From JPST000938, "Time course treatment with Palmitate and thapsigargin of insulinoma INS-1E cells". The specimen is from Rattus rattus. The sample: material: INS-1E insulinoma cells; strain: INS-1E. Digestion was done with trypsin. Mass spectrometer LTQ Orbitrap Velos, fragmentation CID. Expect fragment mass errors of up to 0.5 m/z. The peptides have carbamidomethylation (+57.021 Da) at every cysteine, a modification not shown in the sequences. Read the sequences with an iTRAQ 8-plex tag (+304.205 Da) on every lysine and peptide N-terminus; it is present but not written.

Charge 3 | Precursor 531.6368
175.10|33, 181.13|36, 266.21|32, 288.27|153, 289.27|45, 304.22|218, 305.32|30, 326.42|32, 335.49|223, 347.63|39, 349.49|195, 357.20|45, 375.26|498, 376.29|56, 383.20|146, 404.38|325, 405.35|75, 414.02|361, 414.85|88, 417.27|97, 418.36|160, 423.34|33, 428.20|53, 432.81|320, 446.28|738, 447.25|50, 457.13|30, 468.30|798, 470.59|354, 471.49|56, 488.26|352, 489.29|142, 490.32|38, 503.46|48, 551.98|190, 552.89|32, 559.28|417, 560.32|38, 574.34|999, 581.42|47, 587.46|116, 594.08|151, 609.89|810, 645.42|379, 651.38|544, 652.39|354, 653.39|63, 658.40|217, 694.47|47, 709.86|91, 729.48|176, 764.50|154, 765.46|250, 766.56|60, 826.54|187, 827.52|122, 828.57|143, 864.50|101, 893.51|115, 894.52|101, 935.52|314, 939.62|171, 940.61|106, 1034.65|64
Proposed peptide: EM[Oxidation]LAVAVLAAER
Assignment confidence: 0.99
Could also be: nothing close
Mods: oxidation on M2
Monoisotopic mass: 1591.8910 Da
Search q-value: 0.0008
Source protein: Golgi-resident adenosine 3',5'-bisphosphate 3'-phosphatase (Bpnt2, D4AD37)
Residues: 63-74
Ions assigned:
- 574.34: b8^2
- 609.89: b9^2
- 468.30: b6^2
- 446.28: y4
- 375.26: y3
- 559.28: y5
- 645.42: b10^2
- 432.81: b5^2
- 935.52: b6
- 765.46: b4
- 304.22: y2
- 658.40: y6
- 729.48: y7
- 383.20: b4^2
- 828.57: y8
- 864.50: b5
- 709.86: b11^2
- 1034.65: b7
- 766.56: b4 iso1
- 376.29: y3 iso1
- 428.20: y4-H2O
- 447.25: y4 iso1
- 581.42: b2
- 694.47: b3
- 357.20: y3-H2O
- 560.32: y5 iso1
- 175.10: y1